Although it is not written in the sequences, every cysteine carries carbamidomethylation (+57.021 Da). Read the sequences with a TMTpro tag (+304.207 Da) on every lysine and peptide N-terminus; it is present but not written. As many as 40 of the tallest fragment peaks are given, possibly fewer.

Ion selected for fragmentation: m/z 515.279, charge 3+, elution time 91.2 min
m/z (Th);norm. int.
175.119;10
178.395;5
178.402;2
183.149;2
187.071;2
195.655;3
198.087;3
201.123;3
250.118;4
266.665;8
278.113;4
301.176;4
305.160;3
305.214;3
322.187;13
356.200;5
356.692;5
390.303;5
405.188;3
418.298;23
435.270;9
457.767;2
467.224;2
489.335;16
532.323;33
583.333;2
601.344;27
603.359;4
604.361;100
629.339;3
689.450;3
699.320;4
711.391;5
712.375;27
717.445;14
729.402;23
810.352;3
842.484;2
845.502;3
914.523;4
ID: IADLQS[Phospho]PLFR [confident]
Modifications: phosphorylation on S6
Share of listed intensity explained: 79%
Backbone bonds with an ion: 9 of 9
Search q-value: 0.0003
Species: Homo sapiens
Measured neutral mass: 1542.815 Da
Labelled peaks: y_1 (175.12); y_2 (322.19); y_3 (435.27); y_4 (532.32); y_4^2+ (266.67); y_5 (699.32); b_1 (418.30); b_2 (489.34); b_3 (604.36); b_4 (717.45); b_5 (845.50); y_2-NH3 (305.16); y_5-H3PO4 (601.34); y_5-H3PO4^2+ (301.18); y_6-H3PO4 (729.40); y_6-NH3 (810.35); y_6-H2O^2+ (405.19); y_7-H3PO4 (842.48); b_6-H3PO4 (914.52); a_1 (390.30); a_4 (689.45); AD internal (187.07); whole tag (305.21)

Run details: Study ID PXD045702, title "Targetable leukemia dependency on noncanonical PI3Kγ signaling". Sample species: Homo sapiens. Urea lysis, reduction/alkylation, LysC/trypsin digestion, TMTpro-18plex labelling, Fe-NTA phosphopeptide enrichment (mini-phos), StageTip desalting; nanoLC on Accucore C18 column, Orbitrap Fusion Lumos with FAIMSpro, high-resolution MS2. Sample details: extract: phosphopeptide enrichment (Fe-NTA). Digest: trypsin. MS2 spectra: HCD, acquired on Orbitrap Fusion Lumos.